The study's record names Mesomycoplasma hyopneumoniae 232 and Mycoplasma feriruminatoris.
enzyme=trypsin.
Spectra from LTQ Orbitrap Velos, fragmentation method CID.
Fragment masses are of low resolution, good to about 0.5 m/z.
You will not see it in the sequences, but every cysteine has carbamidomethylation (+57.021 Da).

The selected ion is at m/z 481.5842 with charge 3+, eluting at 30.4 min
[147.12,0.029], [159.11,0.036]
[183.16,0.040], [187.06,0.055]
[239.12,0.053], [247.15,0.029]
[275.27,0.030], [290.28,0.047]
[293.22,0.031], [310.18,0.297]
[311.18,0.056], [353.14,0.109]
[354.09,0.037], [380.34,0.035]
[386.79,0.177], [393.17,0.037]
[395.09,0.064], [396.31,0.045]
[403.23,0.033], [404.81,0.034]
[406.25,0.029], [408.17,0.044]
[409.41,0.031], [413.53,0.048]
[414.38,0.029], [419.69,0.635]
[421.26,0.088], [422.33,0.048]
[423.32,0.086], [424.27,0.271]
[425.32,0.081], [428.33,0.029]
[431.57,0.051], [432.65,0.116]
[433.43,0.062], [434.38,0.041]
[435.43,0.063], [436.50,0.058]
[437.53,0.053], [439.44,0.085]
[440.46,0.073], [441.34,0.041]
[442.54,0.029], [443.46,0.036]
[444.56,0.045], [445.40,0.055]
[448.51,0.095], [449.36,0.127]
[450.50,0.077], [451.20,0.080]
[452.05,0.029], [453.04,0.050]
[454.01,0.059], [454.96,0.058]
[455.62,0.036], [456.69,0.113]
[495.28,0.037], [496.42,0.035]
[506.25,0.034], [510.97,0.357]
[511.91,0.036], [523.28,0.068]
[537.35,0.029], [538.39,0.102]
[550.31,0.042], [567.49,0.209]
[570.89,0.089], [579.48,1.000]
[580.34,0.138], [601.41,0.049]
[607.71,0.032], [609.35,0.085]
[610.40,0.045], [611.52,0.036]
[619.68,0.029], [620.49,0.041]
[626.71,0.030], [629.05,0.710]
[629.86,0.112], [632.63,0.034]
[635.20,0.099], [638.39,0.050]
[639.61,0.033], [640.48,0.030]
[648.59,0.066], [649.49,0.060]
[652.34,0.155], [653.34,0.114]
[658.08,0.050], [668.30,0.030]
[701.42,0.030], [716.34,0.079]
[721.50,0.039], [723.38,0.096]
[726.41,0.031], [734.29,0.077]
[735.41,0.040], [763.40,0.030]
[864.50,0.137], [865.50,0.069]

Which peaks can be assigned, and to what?
147.12	y1 +K
310.18	y2 +Y
424.27	y3 +N
537.35	y4 +I
638.39	y5 +T
864.50	y7 +PE
432.65	y7(2+)
510.97	y8(2+) +R
579.48	y9(2+) +H
386.79	y9(3+)
629.05	y10(2+) +V
419.69	y10(3+)
187.06	b2 +GE
423.32	b4 +VH
567.49	b10(2+)
159.11	a2
425.32	y3 13C
865.50	y7 13C

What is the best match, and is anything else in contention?
GEVHRPETINYK 0.99

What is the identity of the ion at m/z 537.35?
The annotation at m/z 537.35 is y4, which stands for the last 4 residues (INYK), charge 1+.